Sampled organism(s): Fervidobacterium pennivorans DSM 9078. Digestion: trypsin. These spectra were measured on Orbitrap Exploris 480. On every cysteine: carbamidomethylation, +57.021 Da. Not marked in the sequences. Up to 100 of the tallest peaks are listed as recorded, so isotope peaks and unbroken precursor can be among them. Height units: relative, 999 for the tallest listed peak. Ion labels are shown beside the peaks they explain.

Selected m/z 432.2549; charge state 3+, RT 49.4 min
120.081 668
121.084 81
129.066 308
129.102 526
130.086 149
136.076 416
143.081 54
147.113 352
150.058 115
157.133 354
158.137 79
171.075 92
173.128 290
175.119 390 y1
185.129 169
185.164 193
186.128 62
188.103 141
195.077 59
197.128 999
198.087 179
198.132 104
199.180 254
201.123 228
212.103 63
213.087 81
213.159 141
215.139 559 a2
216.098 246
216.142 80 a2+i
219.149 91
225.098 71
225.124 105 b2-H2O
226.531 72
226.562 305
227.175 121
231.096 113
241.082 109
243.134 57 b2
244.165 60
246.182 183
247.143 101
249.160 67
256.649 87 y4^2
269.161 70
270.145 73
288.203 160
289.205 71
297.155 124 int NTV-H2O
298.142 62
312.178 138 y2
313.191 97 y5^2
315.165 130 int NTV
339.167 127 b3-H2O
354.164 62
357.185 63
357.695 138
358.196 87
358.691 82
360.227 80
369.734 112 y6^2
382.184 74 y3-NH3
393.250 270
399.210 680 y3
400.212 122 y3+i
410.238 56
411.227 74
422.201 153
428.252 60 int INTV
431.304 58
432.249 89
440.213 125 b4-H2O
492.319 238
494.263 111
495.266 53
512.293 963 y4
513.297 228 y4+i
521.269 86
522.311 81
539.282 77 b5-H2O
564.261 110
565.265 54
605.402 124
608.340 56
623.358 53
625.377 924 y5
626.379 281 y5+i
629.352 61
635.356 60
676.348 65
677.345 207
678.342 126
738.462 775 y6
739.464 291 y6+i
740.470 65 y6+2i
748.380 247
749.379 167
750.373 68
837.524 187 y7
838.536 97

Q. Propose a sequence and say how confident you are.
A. EINTVIIISHR
Chance of being right: 99%
Also possible: none

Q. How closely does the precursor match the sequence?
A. Calculated m/z: 432.2541; error: +1.8 ppm.

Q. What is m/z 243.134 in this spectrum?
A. The m/z 243.134 peak is b2, meaning the first 2 residues (EI), charge 1+.

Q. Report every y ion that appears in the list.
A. y1, y2, y3, y4, y5, y6 and y7.

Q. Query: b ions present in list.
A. b2.